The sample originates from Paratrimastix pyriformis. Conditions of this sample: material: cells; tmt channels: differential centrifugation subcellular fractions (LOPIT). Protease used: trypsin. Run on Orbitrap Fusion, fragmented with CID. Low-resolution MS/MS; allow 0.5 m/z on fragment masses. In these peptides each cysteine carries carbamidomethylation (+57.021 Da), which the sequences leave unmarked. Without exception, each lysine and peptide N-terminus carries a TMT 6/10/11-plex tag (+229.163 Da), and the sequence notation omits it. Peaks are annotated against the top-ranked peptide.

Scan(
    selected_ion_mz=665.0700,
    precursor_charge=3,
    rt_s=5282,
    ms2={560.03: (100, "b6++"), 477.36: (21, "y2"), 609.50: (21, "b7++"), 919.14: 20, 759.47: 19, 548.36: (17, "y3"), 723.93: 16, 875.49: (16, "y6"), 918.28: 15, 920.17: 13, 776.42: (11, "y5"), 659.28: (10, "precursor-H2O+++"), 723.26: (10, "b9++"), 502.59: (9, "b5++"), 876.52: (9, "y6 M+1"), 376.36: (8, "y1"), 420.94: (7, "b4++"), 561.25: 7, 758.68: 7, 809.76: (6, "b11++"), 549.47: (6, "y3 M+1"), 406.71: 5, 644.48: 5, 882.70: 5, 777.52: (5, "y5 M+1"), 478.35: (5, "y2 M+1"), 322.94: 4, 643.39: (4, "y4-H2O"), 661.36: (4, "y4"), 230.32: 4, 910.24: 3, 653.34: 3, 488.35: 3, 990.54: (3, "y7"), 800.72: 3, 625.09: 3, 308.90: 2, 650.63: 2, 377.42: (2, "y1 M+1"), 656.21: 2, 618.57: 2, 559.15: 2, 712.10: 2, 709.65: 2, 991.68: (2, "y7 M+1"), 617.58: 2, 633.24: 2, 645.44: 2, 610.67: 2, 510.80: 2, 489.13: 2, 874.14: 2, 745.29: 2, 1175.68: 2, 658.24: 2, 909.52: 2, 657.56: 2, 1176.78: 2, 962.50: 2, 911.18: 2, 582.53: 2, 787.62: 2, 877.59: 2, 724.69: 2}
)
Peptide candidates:
#1 GKPVYDVDLATK, 0.99
Modifications: only the fixed ones; Molecular formula: C83[13C]12H156N17[15N]3O25; Calculated monoisotopic mass: 1992.1864 Da; Error: +0.9 ppm; Explained intensity: 60%; Bonds covered: 8 of 11; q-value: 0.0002; Source protein: Calponin-homology (CH) domain-containing protein (PAPYR_215, A0ABQ8UVR9); Location: 25-36; Neutral mass: 1992.188 Da; Residues whose order the peaks leave open: G1-V4